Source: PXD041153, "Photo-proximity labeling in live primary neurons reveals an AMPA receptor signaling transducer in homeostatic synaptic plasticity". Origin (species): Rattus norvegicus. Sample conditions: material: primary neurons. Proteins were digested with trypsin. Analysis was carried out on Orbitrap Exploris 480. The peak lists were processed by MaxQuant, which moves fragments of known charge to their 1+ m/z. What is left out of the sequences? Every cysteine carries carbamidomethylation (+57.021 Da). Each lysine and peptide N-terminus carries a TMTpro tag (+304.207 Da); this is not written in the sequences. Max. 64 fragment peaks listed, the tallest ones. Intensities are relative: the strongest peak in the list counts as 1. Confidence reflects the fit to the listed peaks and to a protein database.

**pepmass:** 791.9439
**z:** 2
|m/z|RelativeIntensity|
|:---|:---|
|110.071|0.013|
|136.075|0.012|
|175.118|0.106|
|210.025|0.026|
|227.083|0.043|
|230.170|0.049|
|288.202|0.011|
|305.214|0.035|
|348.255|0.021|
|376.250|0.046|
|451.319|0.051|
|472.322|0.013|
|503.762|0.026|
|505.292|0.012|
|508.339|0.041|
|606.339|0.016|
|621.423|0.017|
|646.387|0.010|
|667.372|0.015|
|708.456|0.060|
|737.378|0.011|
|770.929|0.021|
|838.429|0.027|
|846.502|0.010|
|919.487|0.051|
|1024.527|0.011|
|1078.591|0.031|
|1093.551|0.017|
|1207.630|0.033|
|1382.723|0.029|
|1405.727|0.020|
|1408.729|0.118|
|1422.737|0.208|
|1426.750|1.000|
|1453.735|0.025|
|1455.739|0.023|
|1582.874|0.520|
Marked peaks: 1582.874 prec+, 175.118 y1+, 919.487 b6-H2O+, 376.250 b1+, 305.214 cleaved tag, 1207.630 y11+, 1078.591 y10+, 838.429 b5+, 348.255 a1+, 1093.551 b8-H2O+, 606.339 b3+, 472.322 y4+, 505.292 b2+, 737.378 b4+, 1024.527 b7+, 288.202 y2+, 646.387 y6+, 846.502 y8+
Sequence: AETMTVSSLAIR (confidence 0.99)
Modified residues: only the fixed ones
Monoisotopic mass: 1581.8721 Da
Precursor error: +0.7 ppm
Bonds covered: 10 of 11
From protein: Band 4.1-like protein 1 (Epb41l1, Q9WTP0)
Location: 696-707
Observed mass: 1581.873 Da